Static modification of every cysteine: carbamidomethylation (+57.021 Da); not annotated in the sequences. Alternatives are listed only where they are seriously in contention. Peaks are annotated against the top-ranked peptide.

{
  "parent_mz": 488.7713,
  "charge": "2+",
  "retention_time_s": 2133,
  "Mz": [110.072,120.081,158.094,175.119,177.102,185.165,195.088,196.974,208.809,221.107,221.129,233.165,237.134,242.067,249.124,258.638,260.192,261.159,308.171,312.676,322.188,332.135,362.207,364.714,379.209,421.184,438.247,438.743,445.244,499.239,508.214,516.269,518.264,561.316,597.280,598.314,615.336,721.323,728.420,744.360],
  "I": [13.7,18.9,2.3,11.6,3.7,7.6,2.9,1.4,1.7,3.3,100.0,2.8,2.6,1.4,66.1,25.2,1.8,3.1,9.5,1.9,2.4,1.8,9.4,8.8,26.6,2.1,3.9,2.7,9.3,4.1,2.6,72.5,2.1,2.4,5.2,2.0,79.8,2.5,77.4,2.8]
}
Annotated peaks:
175.12 y1 +R
322.19 y2 +F
379.21 y3 +G
516.27 y4 +H
258.64 y4^2
615.34 y5 +V
308.17 y5^2
728.42 y6 +I
364.71 y6^2
438.25 y7^2 +F
249.12 b2 +TF
362.21 b3 +I
158.09 y1-17
499.24 y4-17
598.31 y5-17
221.13 a2
195.09 internal HG
233.17 internal FI-28
237.13 internal VH
261.16 internal FI
110.07 immonium H
120.08 immonium F
Ranked matches: {"TFIVHGFR": "99%"}
Modified residues: none
Chemical formula: C47H69N13O10
Error: -1.0 ppm
Intensity explained: 91%
Measured neutral mass: 975.528 Da

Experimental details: Sample source (organism): Homo sapiens. Ion dissociation was performed by HCD.